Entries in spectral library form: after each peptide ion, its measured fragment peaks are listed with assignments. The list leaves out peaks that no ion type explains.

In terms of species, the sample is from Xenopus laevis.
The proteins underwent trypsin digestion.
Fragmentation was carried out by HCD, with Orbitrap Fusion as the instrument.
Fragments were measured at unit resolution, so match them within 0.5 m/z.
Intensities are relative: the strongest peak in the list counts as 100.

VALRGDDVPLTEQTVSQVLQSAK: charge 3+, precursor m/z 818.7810
129.0 (I=16) y1-H2O+
147.1 (I=10) y1+
305.2 (I=25) y3+
413.8 (I=10) b8++
433.2 (I=20) y4+
440.3 (I=9) b4+
462.4 (I=17) b9++
546.3 (I=26) y5+
569.2 (I=22) b11++
645.2 (I=21) y6+
646.3 (I=10) y6+ isotope
727.4 (I=39) b7+
728.3 (I=22) b7+ isotope
739.5 (I=20) b14-H2O++
748.5 (I=13) b14++
773.3 (I=16) y7+
826.3 (I=100) b8+
827.4 (I=61) b8+ isotope
860.4 (I=87) y8+
861.3 (I=34) y8+ isotope
959.5 (I=42) y9+
1036.5 (I=33) b10+
1060.5 (I=30) y10+
1061.4 (I=21) y10+ isotope
1137.6 (I=15) b11+
1138.5 (I=11) b11+ isotope
1188.5 (I=10) y11+
1266.6 (I=14) b12+
Certainty: 99%

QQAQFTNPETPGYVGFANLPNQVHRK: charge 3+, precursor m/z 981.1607
240.0 (I=33) b2-NH3+
256.8 (I=32) b2+
303.2 (I=16) y2+
311.0 (I=48) b3-NH3+
328.1 (I=29) b3+
586.2 (I=24) b5-NH3+
588.7 (I=10) y10++
740.2 (I=14) y13++
801.2 (I=23) b7-NH3+ or b15-H2O++
878.4 (I=57) y7+
899.1 (I=84) y16++
949.9 (I=47) y17++
1063.0 (I=100) y19++
1119.8 (I=20) y20++
1145.4 (I=24) b10+
1170.2 (I=36) y21++
1244.0 (I=29) y22++
1308.0 (I=11) y23++
1797.0 (I=14) y16+
1798.1 (I=12) y16+ isotope
Certainty: 99%

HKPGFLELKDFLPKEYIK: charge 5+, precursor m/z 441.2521
129.1 (I=100) y1-H2O+
136.1 (I=22) imm(Y)
147.1 (I=29) y1+
266.1 (I=19) b2+
362.9 (I=12) b3+
389.1 (I=23) y6++ or b10+++
405.2 (I=14) y3-H2O+ or b7++
423.3 (I=31) y3+
552.2 (I=13) y4+
583.1 (I=16) b10++
657.2 (I=12) b11++
713.4 (I=6) b12++
777.3 (I=30) y6+
778.2 (I=10) y6+ isotope
809.4 (I=6) b7+
825.9 (I=3) b14++
922.5 (I=5) b8+
1050.7 (I=3) b9+
Certainty: 99%